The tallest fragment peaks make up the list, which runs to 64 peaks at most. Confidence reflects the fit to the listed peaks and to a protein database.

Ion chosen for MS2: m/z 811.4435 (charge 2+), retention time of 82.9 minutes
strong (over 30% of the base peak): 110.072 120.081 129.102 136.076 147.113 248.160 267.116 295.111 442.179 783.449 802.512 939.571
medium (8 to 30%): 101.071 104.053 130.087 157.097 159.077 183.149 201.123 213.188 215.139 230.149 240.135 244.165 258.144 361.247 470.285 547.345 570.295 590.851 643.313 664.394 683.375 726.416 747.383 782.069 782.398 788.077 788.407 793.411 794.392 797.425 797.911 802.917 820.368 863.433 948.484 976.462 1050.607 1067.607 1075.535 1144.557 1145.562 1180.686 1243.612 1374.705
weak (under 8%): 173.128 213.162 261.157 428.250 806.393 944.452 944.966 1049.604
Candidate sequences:
  MYFIQHGVVSVLTK, probability 99%
Modifications: none
Elemental formula: C76H120N18O19S
Calculated mass: 1620.8698 Da
Share of listed intensity explained: 63%
Cleavages seen: 10 of 13
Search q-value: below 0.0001
Neutral mass: 1620.872 Da
Interpreted peaks:
y1 147.113
y2 248.160
y3 361.247
y5 547.345
y8 802.512
y9 939.571
y9²⁺ 470.285
y10 1067.607
y11 1180.686
y11²⁺ 590.851
y12²⁺ 664.394
b2 295.111
b3 442.179
b6 820.368
b8 976.462
b9 1075.535
b12 1374.705
y1-H2O 129.102
y1-NH3 130.087
y2-H2O 230.149
y10-H2O 1049.604
y10-NH3 1050.607
b10-H2O 1144.557
b10-NH3 1145.562
b11-H2O 1243.612
a2 267.116
prec-NH3²⁺ 802.917
internal-GV 157.097
internal-LT 215.139
internal-FI 261.157
Q immonium 101.071
M immonium 104.053
H immonium 110.072
F immonium 120.081
Y immonium 136.076

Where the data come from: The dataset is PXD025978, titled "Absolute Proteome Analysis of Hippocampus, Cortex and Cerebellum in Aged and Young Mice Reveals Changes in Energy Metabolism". Taxon: Mus musculus. Experimental condition: strain: C57BL/10J; extract: SDS lysate, MED FASP LysC and trypsin digest. Peptides were produced with trypsin as the protease. Data were collected with HCD fragmentation on Q Exactive HF.